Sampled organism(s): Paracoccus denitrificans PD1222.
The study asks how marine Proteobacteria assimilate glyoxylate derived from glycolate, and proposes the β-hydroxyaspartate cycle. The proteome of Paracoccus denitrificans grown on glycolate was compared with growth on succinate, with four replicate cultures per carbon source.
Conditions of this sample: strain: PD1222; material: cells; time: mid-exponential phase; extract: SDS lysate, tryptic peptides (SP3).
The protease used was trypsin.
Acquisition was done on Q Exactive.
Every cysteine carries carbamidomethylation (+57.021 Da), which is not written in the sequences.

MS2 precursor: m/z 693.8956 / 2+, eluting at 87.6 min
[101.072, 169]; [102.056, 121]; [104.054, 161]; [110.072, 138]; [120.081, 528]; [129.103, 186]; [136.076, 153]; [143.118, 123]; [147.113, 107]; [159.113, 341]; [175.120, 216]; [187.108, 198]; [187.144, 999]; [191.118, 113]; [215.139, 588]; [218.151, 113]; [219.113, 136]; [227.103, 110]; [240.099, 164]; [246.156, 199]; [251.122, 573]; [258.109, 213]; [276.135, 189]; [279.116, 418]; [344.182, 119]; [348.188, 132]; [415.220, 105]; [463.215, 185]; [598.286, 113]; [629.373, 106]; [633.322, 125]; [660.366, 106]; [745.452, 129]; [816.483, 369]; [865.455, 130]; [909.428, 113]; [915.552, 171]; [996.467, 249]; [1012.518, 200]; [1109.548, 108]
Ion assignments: 101.072 is imm. Q; 102.056 is imm. E; 129.103 is y1-H2O+; 147.113 is y1+; 187.144 is a2+; 215.139 is b2+; 218.151 is y2+; 344.182 is b3+; 415.220 is internal ATEI; 745.452 is y7+; 816.483 is y8+; 915.552 is y9+
Interpretation: TLEQVATEIALAK, 99%
Formula: C61H107N15O21; Theoretical neutral mass: 1385.7766 Da; Error: +0.0 ppm; Share of listed intensity explained: 36%; Backbone bonds with an ion: 7 of 12; Protein match: Alcohol dehydrogenase GroES domain protein (Pden_4991, A1BC07); Position in protein: 292-304
Likely interfering peptide: MFISFEGIDGSGK/2 at m/z 694.33, with 279.116 is b2+; 348.188 is y4+; 463.215 is y5+; 633.322 is y7+; 909.428 is y9+; 996.467 is y10+; 1109.548 is y11+